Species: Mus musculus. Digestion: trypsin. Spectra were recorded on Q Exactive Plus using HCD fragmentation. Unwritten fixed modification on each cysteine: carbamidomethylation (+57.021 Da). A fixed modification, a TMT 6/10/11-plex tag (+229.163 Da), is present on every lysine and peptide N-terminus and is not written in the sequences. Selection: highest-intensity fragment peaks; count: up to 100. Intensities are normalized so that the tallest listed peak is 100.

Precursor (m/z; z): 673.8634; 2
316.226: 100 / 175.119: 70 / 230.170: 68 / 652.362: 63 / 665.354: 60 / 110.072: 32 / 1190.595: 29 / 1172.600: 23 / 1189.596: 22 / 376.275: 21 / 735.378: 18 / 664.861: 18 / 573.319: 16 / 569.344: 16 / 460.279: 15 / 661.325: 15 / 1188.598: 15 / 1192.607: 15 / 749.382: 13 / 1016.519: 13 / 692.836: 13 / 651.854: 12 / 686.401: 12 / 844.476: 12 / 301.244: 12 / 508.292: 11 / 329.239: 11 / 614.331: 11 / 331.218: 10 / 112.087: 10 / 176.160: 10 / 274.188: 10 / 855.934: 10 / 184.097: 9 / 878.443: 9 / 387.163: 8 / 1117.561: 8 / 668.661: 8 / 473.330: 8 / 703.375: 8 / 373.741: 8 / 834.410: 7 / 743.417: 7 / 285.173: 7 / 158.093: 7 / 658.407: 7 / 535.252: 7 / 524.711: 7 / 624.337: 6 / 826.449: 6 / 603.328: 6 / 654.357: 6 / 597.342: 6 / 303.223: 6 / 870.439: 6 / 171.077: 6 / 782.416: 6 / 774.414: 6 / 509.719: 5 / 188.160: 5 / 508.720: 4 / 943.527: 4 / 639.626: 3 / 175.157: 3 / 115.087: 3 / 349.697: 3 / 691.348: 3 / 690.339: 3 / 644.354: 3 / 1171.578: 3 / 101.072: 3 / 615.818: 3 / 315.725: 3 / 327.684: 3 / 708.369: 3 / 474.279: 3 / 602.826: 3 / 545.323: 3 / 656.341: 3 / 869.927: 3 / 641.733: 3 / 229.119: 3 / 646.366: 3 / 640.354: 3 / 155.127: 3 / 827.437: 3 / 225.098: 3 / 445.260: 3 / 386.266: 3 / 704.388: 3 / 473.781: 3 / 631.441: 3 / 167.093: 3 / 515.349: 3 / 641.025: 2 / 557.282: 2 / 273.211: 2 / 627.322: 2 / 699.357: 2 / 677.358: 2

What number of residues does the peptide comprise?
10 amino acid residues.

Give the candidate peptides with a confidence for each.
TNQIGTVNDR, probability 0.99

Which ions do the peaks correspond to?
- 175.119: y1
- 230.170: cleaved tag
- 665.354: p-NH3²⁺
- 1172.600: b9
- 664.861: p-H2O²⁺
- 573.319: b3
- 661.325: y6
- 1016.519: y9
- 686.401: b4
- 844.476: b6
- 331.218: b1
- 112.087: R-NH3 immonium
- 387.163: y3-NH3
- 743.417: b5
- 158.093: y1-NH3
- 658.407: a4
- 826.449: b6-H2O
- 303.223: a1
- 774.414: y7
- 943.527: b7
- 101.072: Q immonium
- 545.323: a3
- 827.437: b6-NH3
- 445.260: b2